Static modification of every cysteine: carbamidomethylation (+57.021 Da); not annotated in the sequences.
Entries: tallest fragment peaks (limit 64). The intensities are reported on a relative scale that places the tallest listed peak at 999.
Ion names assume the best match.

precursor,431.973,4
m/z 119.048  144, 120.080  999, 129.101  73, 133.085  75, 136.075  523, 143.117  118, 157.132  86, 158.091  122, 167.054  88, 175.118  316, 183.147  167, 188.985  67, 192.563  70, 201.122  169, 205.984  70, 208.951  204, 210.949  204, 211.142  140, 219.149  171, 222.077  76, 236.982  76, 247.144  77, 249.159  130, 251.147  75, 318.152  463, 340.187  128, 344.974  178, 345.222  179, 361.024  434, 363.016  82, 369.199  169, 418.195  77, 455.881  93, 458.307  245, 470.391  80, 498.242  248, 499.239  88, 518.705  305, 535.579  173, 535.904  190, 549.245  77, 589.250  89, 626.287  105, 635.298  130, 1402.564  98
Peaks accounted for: y1 +R 175.12, y3 +GH 369.20, y4 +E 498.24, y5 +H 635.30, y5++ 318.15, b2 +VF 247.14, y1-NH3 158.09, y10-NH3++ 626.29, a2 219.15, internal-PL-CO 183.15, internal-PL 211.14, internal-IH 251.15, internal-PLE 340.19, F immonium 120.08, Y immonium 136.08
Proposed sequence: VFPLEYLDIHEGHR
Confidence in the match: strong, 90%
Other contenders: none close
Modifications: none
Molecular formula: C80H117N21O22
Explained intensity: 49%
Cleavages seen: 5 of 13
Source protein: Polymerase nucleotidyl transferase domain-containing protein (NITMOv2_2392, A0A0K2GDX5)
Location: 101-114
Organism: Nitrospira moscoviensis
Observed mass: 1723.863 Da
Residues whose order the peaks leave open: V1-F2, P3-I9, G12-H13

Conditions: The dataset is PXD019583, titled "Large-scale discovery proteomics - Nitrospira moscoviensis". The sample is from Nitrospira moscoviensis. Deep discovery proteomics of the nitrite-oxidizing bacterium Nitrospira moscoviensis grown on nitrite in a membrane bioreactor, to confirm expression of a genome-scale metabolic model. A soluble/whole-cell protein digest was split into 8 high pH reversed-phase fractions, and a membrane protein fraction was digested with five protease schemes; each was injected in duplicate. Sample conditions: run type: fraction series; strain: M-1; genome: NZ_CP011801.1; material: cells; medium: NOB mineral salts medium with nitrite; setting: membrane bioreactor, steady state; extract: soluble protein fraction, high pH reversed-phase fractionated; fraction: high pH fraction 6. Proteins were proteolysed with trypsin. The instrument was Q Exactive.